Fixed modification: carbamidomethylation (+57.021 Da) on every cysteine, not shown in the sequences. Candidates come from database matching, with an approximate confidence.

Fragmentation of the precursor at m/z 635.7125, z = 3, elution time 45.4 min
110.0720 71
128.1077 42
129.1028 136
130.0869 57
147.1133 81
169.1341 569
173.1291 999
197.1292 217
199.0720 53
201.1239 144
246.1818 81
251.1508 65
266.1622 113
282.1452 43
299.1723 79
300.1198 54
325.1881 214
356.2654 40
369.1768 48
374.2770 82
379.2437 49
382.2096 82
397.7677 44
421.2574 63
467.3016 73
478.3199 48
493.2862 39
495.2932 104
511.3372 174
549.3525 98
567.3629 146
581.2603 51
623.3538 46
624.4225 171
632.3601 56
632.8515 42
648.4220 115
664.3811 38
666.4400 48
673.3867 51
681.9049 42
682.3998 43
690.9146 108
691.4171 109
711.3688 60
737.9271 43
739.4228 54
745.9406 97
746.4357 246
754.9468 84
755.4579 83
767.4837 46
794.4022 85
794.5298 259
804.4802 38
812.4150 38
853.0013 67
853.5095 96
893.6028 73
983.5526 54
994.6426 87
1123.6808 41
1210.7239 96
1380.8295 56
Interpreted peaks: [(147.1133, "y1"), (246.1818, "y2"), (374.2770, "y3"), (511.3372, "y4"), (624.4225, "y5"), (794.5298, "y7"), (397.7677, "y7(2+)"), (893.6028, "y8"), (994.6426, "y9"), (1123.6808, "y10"), (1210.7239, "y11"), (1380.8295, "y13"), (690.9146, "y13(2+)"), (754.9468, "y14(2+)"), (804.4802, "y15(2+)"), (853.0013, "y16(2+)"), (201.1239, "b2"), (129.1028, "y1-H2O"), (130.0869, "y1-NH3"), (356.2654, "y3-H2O"), (681.9049, "y13-H2O(2+)"), (682.3998, "y13-NH3(2+)"), (745.9406, "y14-H2O(2+)"), (746.4357, "y14-NH3(2+)"), (173.1291, "a2"), (169.1341, "int. PV-CO"), (197.1292, "int. PV"), (251.1508, "int. LH"), (266.1622, "int. HK"), (299.1723, "int. QGL"), (325.1881, "int. PVQ"), (379.2437, "int. LHK"), (382.2096, "int. PVQG"), (421.2574, "int. GILH"), (495.2932, "int. PVQGL"), (110.0720, "imm H"), (691.4171, "y13(2+) 13C"), (853.5095, "y16(2+) 13C")]
Possible peptides:
#1 SLPVQGLSETVGILHKVK	99%
Modified residues: none
Chemical formula: C86H149N23O25
Monoisotopic mass: 1904.1095 Da
Matched intensity: 77%
Protein match: GRAM domain-containing protein 2B (GRAMD2B, Q96HH9)
Residues: 319-336
Order not shown by the fragments: S1-L2, G6-L7, G12-I13

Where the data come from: The sample was taken from Homo sapiens. The digest was prepared with trypsin. Fragmented using HCD.